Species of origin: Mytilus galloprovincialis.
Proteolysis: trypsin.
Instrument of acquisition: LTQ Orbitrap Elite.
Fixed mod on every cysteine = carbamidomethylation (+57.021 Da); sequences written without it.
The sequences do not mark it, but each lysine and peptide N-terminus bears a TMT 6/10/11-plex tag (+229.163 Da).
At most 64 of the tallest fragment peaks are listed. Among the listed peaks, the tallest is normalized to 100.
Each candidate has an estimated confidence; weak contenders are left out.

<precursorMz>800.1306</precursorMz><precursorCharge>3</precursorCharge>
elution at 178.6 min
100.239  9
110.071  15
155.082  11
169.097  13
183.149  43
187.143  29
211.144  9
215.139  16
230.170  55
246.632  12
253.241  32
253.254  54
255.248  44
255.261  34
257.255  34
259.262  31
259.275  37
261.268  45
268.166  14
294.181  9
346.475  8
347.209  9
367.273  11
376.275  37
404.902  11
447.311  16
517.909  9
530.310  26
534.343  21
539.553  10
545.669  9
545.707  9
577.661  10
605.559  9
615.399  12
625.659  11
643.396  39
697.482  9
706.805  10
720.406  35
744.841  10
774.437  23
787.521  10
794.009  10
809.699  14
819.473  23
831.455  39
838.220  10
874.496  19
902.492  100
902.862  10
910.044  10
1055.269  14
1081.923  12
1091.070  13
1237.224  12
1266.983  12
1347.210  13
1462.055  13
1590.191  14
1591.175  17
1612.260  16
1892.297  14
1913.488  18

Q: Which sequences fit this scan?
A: VSNLMGAPLGPLTVVADSAK 0.99

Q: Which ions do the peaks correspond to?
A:
376.28	y1 +K
447.31	y2 +A
534.34	y3 +S
720.41	y5 +AD
819.47	y6 +V
530.31	b3 +VSN
643.40	b4 +L
774.44	b5 +M
831.46	b6 +G
902.49	b7 +A
615.40	a4
874.50	a7
268.17	int PLG
230.17	tag ion

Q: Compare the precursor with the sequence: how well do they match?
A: The theoretical value, m/z 800.1308, yields a relative error of -0.3 ppm.

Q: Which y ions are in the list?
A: y1, y2, y3, y5 and y6.